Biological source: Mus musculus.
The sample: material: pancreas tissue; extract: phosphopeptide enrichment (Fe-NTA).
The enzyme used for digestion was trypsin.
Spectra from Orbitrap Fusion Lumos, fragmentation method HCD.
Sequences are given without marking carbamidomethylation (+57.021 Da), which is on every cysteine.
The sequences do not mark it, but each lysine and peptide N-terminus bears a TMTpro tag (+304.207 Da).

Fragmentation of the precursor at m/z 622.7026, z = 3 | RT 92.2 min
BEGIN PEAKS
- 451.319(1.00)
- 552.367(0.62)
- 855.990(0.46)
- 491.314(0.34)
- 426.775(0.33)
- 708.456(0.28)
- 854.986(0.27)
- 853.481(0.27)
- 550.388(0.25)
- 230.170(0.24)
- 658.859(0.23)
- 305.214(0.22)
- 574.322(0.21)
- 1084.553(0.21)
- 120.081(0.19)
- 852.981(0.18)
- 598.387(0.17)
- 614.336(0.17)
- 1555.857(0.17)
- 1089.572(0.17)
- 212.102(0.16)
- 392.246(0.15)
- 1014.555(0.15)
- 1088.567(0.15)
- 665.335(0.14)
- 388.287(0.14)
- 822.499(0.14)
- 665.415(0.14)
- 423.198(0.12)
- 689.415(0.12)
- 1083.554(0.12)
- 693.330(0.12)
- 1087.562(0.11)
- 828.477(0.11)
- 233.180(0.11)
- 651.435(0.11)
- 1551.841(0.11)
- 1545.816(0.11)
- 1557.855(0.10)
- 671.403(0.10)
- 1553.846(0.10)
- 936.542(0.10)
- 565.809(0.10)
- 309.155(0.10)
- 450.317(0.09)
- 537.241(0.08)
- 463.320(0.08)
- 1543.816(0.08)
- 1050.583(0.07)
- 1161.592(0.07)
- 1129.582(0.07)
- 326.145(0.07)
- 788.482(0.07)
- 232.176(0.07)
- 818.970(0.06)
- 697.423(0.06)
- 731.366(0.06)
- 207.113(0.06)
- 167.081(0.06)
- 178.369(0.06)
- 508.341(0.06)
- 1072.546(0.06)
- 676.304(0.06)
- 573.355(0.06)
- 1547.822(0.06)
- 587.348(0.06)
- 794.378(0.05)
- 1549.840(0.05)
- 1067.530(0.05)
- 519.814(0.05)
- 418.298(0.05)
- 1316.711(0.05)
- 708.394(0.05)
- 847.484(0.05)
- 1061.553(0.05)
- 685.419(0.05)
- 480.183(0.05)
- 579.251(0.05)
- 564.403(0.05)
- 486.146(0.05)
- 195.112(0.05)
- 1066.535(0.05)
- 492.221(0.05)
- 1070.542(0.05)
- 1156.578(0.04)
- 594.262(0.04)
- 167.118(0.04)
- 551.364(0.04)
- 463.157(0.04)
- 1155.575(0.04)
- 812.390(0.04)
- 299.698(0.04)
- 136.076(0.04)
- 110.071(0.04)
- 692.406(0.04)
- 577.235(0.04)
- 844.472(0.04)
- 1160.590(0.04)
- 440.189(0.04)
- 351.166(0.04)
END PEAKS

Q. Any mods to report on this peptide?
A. No, none to report.

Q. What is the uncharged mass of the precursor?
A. Subtract 1.00728 from the m/z and multiply the result by 3: 1865.086 Da.

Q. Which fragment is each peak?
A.
mz,ion
451.319,y1
426.775,b2++
550.388,y2
658.859,b5++
305.214,whole tag
1014.555,y5
665.415,y3
828.477,y4
1129.582,y6
519.814,b3++
1316.711,b5
708.394,b6++
136.076,imm. Y

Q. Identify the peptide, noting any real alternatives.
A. KDWYDVK [very high, 99%]

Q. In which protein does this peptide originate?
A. Small ribosomal subunit protein eS1 (Rps3a, P97351), residues 28 to 34; number of other genes with the same peptide: 1.

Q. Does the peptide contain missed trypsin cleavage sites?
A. No cut occurred after K1, so the count is 1.